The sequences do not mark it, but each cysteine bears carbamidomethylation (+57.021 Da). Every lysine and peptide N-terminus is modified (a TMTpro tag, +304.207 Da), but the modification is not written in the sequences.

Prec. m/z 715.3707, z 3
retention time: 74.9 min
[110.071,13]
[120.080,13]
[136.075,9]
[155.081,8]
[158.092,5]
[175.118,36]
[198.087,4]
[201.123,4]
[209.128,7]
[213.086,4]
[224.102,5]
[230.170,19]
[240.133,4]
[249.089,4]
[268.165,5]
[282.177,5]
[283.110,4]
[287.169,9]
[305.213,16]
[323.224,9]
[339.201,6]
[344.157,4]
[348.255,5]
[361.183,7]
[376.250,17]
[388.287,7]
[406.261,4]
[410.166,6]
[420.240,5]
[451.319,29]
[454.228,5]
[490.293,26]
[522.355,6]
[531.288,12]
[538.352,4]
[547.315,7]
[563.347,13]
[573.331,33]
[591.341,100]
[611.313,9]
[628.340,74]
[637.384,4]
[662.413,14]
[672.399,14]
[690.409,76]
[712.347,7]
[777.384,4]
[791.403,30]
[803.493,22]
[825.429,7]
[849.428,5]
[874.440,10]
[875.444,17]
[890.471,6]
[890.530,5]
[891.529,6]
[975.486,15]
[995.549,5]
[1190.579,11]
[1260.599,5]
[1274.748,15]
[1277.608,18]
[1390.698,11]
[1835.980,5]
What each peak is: 175.118 -> y1 +R | 361.183 -> y3 +AD | 531.288 -> y5 +GI | 628.340 -> y6 +P | 791.403 -> y7 +Y | 777.384 -> y15^2 | 376.250 -> b1 +A | 490.293 -> b2 +N | 591.341 -> b3 +T | 690.409 -> b4 +V | 803.493 -> b5 +L | 890.530 -> b6 +S | 158.092 -> y1-17 | 344.157 -> y3-17 | 611.313 -> y6-17 | 874.440 -> y8-64 | 975.486 -> y9-64 | 1190.579 -> y12-64 | 1277.608 -> y13-64 | 1390.698 -> y14-64 | 573.331 -> b3-18 | 672.399 -> b4-18 | 348.255 -> a1 | 563.347 -> a3 | 662.413 -> a4 | 155.081 -> internal PG | 201.123 -> internal TV | 249.089 -> internal TM(ox) | 268.165 -> internal PGI | 339.201 -> internal PGIA | 454.228 -> internal PGIAD | 136.075 -> Imm-Y | 305.213 -> tag ion | 891.529 -> b6 M+1
Candidate: ANTVLSGGTTM(ox)YPGIADR
Match confidence: 0.50
Alternative assignments: ANTVLSGGTTM(ox)YPGLADR 0.50
Neutral mass: 2143.090 Da

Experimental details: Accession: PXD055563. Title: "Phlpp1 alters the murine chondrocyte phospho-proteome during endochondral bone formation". Taxon: Mus musculus. Recorded for this sample: material: chondrocytes; extract: total protein (unenriched); fraction: 03. Protease: trypsin. Spectra were acquired on Orbitrap Fusion Lumos.